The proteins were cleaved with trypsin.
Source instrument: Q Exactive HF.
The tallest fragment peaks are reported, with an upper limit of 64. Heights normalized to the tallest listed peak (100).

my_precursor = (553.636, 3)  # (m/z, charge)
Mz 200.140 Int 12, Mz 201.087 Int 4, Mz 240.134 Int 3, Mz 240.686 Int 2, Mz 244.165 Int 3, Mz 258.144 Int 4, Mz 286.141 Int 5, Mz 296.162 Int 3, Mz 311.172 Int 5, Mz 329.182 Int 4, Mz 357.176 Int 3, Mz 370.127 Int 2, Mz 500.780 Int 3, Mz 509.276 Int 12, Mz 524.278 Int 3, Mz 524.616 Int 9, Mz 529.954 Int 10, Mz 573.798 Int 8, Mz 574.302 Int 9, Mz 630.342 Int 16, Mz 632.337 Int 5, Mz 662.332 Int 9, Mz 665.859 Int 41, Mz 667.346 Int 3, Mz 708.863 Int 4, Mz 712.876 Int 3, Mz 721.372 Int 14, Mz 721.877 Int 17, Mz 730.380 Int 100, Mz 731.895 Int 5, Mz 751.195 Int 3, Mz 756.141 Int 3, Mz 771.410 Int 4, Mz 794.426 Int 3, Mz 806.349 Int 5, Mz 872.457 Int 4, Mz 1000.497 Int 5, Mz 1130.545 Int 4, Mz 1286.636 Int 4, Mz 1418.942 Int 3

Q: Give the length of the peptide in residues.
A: Peptide length = 14 residues.

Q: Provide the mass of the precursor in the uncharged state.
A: The calculation (m/z − 1.00728) × 3 returns 1657.886 Da.

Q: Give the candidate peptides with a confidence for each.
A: AKEALEQTRTNLER [0.99]

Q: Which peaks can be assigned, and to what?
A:
- 632.337: y5
- 509.276: y8++
- 573.798: y9++
- 630.342: y10++
- 665.859: y11++
- 730.380: y12++
- 794.426: y13++
- 529.954: y13+++
- 200.140: b2
- 329.182: b3
- 771.410: y6-NH3
- 872.457: y7-NH3
- 721.372: y12-H2O++
- 311.172: b3-H2O
- 201.087: internal EA
- 240.134: internal KE-H2O
- 258.144: internal KE
- 357.176: internal NLE
- 574.302: y9++ isotope
- 721.877: y12-H2O++ isotope